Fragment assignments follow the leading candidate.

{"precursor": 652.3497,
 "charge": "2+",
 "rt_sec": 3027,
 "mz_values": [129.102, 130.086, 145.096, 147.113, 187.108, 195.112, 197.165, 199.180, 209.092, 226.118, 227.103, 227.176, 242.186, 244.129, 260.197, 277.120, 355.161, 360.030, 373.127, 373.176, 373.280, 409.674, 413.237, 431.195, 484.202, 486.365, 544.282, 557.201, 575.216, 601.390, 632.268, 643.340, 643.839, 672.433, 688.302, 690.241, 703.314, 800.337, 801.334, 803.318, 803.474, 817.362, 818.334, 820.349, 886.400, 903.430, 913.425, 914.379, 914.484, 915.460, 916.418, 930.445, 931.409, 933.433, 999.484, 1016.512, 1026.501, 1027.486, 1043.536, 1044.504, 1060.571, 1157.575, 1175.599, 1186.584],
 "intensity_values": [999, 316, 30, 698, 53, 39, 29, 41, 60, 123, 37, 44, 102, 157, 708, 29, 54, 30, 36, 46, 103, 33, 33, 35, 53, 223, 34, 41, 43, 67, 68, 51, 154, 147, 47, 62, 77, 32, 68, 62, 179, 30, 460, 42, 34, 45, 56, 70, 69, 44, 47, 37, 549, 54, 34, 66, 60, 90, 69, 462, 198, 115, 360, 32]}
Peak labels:
  129.102 y1-H2O+
  260.197 y2+
  147.113 y1+
  931.409 b8+
  1044.504 b9+
  818.334 b7+
  1175.599 y10+
  130.086 y1-NH3+
  486.365 y4+
  1060.571 y9+
  803.474 y7+
  244.129 b2+
  643.839 prec-NH3++
  672.433 y6+
  226.118 b2-H2O+
  1157.575 b10+
  373.280 y3+
  242.186 y2-H2O+
  1027.486 b9-NH3+
  703.314 b6+
  914.379 b8-NH3+
  1043.536 y9-NH3+
  632.268 b5+
  601.390 y5+
  1016.512 a9+
  1026.501 b9-H2O+
  355.161 b3-H2O+
  484.202 b4-NH3+
  643.340 prec-H2O++
  373.176 b3+
  903.430 a8+
  227.176 internal LI
  199.180 internal LI-CO
  227.103 b2-NH3+
  431.195 internal MADL
  413.237 internal ADLI
  409.674 b7++
Proposed sequence: KDQ(+0.98)QMADLILK
Probability correct: 0.75
Close rivals: KDQQ(+0.98)MADLILK (confidence 0.25)
Precursor neutral mass: 1302.685 Da

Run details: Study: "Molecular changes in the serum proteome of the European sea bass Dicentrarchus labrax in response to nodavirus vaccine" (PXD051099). The sample material stems from Dicentrarchus labrax. The study characterises the serum proteome of European sea bass by shotgun proteomics and compares serum from fish vaccinated against red-spotted grouper nervous necrosis nodavirus (RGNNV) with serum from unvaccinated fish. Recorded for this sample: material: blood serum. The digest was prepared with trypsin. Spectra from Orbitrap Exploris 480.